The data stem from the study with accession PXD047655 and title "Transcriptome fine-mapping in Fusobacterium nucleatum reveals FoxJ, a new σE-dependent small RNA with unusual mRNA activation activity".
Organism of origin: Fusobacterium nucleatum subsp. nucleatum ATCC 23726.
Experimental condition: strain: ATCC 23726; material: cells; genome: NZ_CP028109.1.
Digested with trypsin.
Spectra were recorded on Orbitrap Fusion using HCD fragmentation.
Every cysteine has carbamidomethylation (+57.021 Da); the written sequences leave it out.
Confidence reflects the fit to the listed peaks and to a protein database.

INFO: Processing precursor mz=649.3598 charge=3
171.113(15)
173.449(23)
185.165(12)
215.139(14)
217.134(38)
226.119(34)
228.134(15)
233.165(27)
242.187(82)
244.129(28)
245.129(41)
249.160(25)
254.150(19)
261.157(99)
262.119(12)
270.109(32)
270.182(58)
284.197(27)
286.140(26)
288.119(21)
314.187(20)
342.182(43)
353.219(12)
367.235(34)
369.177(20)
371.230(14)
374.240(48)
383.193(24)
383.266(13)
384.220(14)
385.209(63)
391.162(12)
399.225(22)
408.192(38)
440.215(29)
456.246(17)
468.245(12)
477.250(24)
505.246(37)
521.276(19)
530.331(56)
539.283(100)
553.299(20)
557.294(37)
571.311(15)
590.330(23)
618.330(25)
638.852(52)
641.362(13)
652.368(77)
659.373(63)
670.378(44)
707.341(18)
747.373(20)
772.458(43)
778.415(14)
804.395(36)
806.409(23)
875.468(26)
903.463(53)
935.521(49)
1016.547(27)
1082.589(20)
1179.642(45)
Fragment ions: y2 +NK 261.157, y3 +I 374.240, y5 +GV 530.331, y6 +E 659.373, y7 +I 772.458, y8 +Y 935.521, y9 +F 1082.589, y10 +P 1179.642, y10++ 590.330, y11++ +P 638.852, b1 +(+42.01)-K 171.113, b2 +V 270.182, b3 +D 385.209, b4 +A 456.246, b5 +T 557.294, b6 +I 670.378, b7++ +P 384.220, y2-NH3 244.129, y6-H2O 641.362, b5-H2O 539.283, b6-H2O 652.368, a2 242.187, int. TI 215.139, int. PF-CO 217.134, int. IN 228.134, int. PF 245.129, int. DAT-H2O 270.109, int. VDA 286.140, int. DAT 288.119, int. PPF 342.182, int. IEGV 399.225, int. PFY 408.192, int. PPFY 505.246, int. PFYI 521.276, int. PPFYI 618.330, int. PFYIEG 707.341, int. PPFYIE 747.373
Potential peptides: {"(+42.01)-KVDATIPPFYIEGVINK": "good"}
Modified residues: acetylation on the N-terminus
Elemental formula: C92H144N20O26
Share of listed intensity explained: 71%
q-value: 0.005
Protein: Pyruvate kinase (pyk, D5RFQ4)
Position in protein: 337-353
Protein's organism: Fusobacterium nucleatum
Order not fixed by the main ion series: G13-V14, N16-K17